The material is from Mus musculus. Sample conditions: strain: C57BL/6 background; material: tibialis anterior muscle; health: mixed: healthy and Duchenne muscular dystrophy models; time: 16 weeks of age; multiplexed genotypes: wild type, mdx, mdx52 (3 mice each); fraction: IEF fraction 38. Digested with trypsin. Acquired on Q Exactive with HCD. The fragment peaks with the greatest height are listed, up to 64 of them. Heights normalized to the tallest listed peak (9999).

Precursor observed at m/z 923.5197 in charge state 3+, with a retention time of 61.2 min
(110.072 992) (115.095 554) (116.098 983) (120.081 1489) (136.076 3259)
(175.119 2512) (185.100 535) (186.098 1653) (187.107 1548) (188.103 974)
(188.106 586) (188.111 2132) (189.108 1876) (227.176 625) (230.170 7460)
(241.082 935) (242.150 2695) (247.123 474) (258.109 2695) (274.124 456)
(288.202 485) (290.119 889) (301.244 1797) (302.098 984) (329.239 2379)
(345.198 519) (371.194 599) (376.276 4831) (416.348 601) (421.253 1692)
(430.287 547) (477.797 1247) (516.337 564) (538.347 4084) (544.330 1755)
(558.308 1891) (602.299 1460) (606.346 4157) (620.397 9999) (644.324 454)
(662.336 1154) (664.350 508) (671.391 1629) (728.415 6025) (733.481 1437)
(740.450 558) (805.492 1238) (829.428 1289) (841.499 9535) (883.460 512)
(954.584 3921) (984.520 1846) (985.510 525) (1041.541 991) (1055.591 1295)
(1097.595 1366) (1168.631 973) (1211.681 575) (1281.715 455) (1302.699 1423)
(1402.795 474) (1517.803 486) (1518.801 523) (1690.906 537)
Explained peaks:
841.499 → b6
230.170 → whole tag
728.415 → b5
538.347 → y4
954.584 → b7
136.076 → Imm-Y
175.119 → y1
558.308 → b3
984.520 → y8
671.391 → b4
1097.595 → y9
110.072 → Imm-H
1168.631 → y10
371.194 → internal QEL
1211.681 → b9
883.460 → y7
288.202 → y2
1281.715 → y11
Call: [+229.1629]-AQELGLLQEYLLALTTEDHLLR, 99%
Mods: a TMT 6/10/11-plex tag on the N-terminus; Formula: C122[13C]4H207N30[15N]O38; Calculated monoisotopic mass: 2767.5323 Da; Share of listed intensity explained: 42%; Cleavages seen: 14 of 21; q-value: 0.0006; Precursor neutral mass: 2767.537 Da